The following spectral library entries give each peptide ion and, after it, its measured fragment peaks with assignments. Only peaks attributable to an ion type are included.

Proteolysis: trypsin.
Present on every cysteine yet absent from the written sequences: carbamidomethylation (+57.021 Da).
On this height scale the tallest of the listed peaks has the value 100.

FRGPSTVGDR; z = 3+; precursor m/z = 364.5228
120.082 5 imm F
158.092 5 y1-NH3
175.113 10 y1
347.168 100 y3
358.844 10 precursor-NH3(3+)
361.194 14 b3
446.237 18 y4
527.275 12 b5-H2O
528.263 15 b5-NH3
545.269 15 b5
547.285 14 y5
616.320 19 y6-H2O
628.326 17 b6-H2O
634.309 6 y6
646.320 8 b6
728.391 26 b7-NH3
Estimated probability: 99%